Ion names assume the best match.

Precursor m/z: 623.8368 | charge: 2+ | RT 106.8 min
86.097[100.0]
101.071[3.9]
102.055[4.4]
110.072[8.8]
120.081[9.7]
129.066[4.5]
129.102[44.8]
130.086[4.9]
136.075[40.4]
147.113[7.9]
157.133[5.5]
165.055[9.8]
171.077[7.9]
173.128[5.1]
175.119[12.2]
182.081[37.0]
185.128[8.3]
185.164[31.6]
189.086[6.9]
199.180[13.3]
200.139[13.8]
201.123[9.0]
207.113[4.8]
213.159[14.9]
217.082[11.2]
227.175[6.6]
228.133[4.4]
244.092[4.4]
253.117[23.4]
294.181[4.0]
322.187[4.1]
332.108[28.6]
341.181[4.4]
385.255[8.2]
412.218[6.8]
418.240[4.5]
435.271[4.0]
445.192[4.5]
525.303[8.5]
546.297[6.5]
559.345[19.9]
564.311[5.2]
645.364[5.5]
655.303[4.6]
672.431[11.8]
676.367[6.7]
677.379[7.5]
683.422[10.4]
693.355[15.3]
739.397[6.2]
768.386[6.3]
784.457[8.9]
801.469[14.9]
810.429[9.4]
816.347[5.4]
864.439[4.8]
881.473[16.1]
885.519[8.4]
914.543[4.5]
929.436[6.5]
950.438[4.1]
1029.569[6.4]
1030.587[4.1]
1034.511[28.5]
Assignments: y1 +R = 175.119, y3 +PI = 385.255, y6 +GQI = 683.422, y8 +TT = 885.519, y9 +C(mmts) = 1034.511, b2 +VI = 213.159, b4-H2O = 445.192, a2 = 185.164, imm L/I = 86.097, imm Q = 101.071
Peptide call: VIC(mmts)TTGQIPIR
Reliability: high, 90%
Modified residues: methylthio (MMTS) blocking on C3 | Chemical formula: C53H95N15O15S2 | Monoisotopic mass: 1245.6573 Da | Explained intensity: 29% | Bonds covered: 5 of 10 | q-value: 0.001 | Neutral mass: 1245.659 Da | Order not shown by the fragments: V1-I2, G6-I8, P9-I10
Probably mixed in: TDDLELPTTLK (2+), giving y1 = 147.113, b2 = 217.082, b3 = 332.108, y5 = 559.345, y6 = 672.431, y7 = 801.469

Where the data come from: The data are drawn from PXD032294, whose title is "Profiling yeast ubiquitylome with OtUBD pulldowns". The specimen is from Saccharomyces cerevisiae. Experimental condition: material: whole cell lysate, affinity pulldown eluate; medium: YPD; time: mid-exponential phase. Enzyme used for proteolysis: trypsin. Instrument = Q Exactive.